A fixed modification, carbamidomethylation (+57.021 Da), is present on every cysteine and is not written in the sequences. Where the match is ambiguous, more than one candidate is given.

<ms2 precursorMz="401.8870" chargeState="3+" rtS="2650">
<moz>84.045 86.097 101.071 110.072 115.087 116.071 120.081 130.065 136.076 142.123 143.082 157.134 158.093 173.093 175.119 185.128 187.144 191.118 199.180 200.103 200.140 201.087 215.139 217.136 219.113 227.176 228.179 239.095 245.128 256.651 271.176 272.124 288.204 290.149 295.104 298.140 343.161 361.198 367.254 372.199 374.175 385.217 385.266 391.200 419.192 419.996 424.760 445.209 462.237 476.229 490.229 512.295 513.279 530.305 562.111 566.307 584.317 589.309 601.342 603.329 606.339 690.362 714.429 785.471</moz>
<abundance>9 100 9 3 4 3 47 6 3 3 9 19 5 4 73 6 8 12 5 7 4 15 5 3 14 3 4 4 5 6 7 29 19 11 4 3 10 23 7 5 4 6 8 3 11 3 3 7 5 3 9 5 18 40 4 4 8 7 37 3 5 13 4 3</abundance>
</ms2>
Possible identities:
  FAAEALAQNLR, probability 99%
Elemental formula: C53H86N16O16; Bond coverage: 8 of 10; Neutral mass: 1202.639 Da; Order not shown by the fragments: F1-A2, Q8-N9
Peak labels: imm. L/I at 86.10 | y1+ at 175.12 | imm. F at 120.08 | y4+ at 530.31 | y5+ at 601.34 | int. AAE at 272.12 | y2+ at 288.20 | int. AL-CO at 157.13 | y4-NH3+ at 513.28 | int. AE at 201.09 | b2+ at 219.11 | a2+ at 191.12 | b3+ at 290.15 | b4+ at 419.19 | int. AAEA at 343.16 | imm. E-H2O at 84.05 | imm. Q at 101.07 | b5+ at 490.23 | int. AA at 143.08 | y5-NH3+ at 584.32 | y2-NH3+ at 271.18 | int. AQ at 200.10 | y3-NH3+ at 385.22 | int. AL at 185.13 | y1-NH3+ at 158.09 | y4-H2O+ at 512.30 | a5+ at 462.24 | y6+ at 714.43 | int. AA-CO at 115.09 | int. AE-CO at 173.09 | a4+ at 391.20

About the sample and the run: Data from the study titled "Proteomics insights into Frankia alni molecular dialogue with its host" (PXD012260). Species of origin: Frankia alni ACN14a. Sample conditions: strain: ACN14a. Protease used: trypsin. What were the spectra measured on? Q Exactive.